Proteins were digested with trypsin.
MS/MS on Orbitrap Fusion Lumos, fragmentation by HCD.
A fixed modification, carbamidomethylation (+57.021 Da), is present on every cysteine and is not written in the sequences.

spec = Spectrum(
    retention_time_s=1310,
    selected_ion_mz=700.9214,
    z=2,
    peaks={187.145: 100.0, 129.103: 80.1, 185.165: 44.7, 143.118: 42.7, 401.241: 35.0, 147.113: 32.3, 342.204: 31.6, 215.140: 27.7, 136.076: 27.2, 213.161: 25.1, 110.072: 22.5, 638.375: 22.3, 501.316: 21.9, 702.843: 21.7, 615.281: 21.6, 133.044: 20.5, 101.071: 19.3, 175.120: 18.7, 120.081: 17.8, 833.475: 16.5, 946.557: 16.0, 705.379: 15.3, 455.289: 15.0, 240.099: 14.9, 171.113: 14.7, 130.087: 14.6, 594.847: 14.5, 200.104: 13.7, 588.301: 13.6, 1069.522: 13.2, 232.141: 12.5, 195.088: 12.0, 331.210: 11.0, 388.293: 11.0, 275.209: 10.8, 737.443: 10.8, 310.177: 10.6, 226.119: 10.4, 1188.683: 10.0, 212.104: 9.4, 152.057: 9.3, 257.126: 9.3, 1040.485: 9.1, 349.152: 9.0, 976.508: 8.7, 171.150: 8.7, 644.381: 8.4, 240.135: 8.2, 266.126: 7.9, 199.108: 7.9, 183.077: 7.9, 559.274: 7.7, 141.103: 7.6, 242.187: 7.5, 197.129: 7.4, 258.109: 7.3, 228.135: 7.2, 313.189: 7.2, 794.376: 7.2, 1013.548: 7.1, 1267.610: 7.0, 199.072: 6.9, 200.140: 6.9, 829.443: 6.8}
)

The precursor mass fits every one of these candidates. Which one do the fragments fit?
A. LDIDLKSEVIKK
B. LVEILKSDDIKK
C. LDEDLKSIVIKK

B

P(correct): 0.99
Annotated peaks:
| m/z | ion |
|---|---|
| 147.113 | y1 |
| 275.209 | y2 |
| 388.293 | y3 |
| 705.379 | y6 |
| 833.475 | y7 |
| 946.557 | y8 |
| 1188.683 | y10 |
| 594.847 | y10++ |
| 644.381 | y11++ |
| 213.161 | b2 |
| 342.204 | b3 |
| 455.289 | b4 |
| 1013.548 | b9 |
| 129.103 | y1-H2O |
| 130.087 | y1-NH3 |
| 185.165 | a2 |